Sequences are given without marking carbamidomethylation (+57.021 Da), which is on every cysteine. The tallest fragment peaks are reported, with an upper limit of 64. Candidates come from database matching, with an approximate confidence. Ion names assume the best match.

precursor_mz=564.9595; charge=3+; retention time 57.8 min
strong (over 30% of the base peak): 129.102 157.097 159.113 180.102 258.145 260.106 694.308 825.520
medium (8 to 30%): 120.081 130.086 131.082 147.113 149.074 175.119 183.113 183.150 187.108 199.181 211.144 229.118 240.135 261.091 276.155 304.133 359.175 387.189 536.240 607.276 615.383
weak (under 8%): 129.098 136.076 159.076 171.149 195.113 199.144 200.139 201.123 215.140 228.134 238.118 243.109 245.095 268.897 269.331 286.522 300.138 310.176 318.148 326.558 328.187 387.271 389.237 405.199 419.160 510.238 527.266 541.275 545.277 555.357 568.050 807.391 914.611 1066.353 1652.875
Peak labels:
147.11,y1
276.16,y2
405.20,y3
536.24,y4
607.28,y5
694.31,y6
807.39,y7
187.11,b2
318.15,b3
545.28,b5
129.10,y1-H2O
130.09,y1-NH3
258.15,y2-H2O
387.19,y3-H2O
300.14,b3-H2O
527.27,b5-H2O
159.11,a2
131.08,internal SA-CO
159.08,internal SA
171.15,internal VV-CO
183.11,internal IS-H2O
199.14,internal VV
200.14,internal QV-CO
201.12,internal IS
228.13,internal QV
229.12,internal VE
260.11,internal MQ
261.09,internal ME
310.18,internal VVE-H2O
328.19,internal VVE
359.18,internal VMQ
419.16,internal SAME
Best match: SVMQVVELISAMEEK (confidence 99%)
Modified residues: none
Theoretical neutral mass: 1691.8474 Da
Precursor error: +5.5 ppm
Explained intensity: 63%
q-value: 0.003
Cleavage: one end was not made by the enzyme
Order not fixed by the main ion series: S1-V2, Q4-V5, V6-L8

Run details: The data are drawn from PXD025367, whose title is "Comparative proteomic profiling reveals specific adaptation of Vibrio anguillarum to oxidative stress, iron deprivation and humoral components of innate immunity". The material is from Vibrio anguillarum. Proteins were subjected to digestion with trypsin. Instrument and fragmentation method: Q Exactive, HCD.